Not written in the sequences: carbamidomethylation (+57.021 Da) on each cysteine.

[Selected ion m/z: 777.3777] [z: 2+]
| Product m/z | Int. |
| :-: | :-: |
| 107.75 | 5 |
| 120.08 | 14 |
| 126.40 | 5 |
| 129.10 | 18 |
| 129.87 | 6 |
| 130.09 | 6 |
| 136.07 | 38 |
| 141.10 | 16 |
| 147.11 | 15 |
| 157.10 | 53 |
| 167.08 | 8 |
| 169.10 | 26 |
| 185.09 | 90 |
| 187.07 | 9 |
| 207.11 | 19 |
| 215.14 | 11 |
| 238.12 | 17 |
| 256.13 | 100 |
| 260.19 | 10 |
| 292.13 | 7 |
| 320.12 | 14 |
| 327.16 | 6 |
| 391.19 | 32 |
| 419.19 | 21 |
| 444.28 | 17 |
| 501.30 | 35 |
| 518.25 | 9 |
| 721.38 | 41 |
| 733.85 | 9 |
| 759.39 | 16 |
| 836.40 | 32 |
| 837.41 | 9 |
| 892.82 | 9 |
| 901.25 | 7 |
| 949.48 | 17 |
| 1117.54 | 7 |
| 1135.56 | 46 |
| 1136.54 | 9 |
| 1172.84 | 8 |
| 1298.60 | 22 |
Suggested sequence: SPAYGEIDGYGPSLK
Match probability: 0.99
Calculated monoisotopic mass: 1552.7409 Da
Matched intensity: 82%
Backbone bonds with an ion: 11 of 14
Residues the ladder does not order: G5-E6, G9-Y10, P12-S13
Marked peaks: 129.10 -> y1-H2O, 130.09 -> y1-NH3, 136.07 -> Y immonium, 141.10 -> internal-PA-CO, 147.11 -> y1, 157.10 -> a2, 167.08 -> b2-H2O, 169.10 -> internal-PA, 185.09 -> b2, 187.07 -> internal-GE, 238.12 -> b3-H2O, 256.13 -> b3, 260.19 -> y2, 292.13 -> internal-AYG, 391.19 -> a4, 419.19 -> b4, 444.28 -> y4, 501.30 -> y5, 721.38 -> y7, 733.85 -> y14^2, 836.40 -> y8, 949.48 -> y9, 1117.54 -> y11-H2O, 1135.56 -> y11, 1298.60 -> y12

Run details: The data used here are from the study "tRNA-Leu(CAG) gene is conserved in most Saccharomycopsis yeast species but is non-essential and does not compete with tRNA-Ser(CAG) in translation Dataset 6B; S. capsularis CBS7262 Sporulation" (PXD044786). The sample under study is from Saccharomycopsis capsularis. The sample: strain: CBS7262; material: cells; treatment: sporulation conditions; medium: YM agar; time: 24 days at 25°C. Digestion was done with trypsin. Recorded on Q Exactive. Processing: isotope clusters collapsed and converted to charge 1; other peaks left as measured.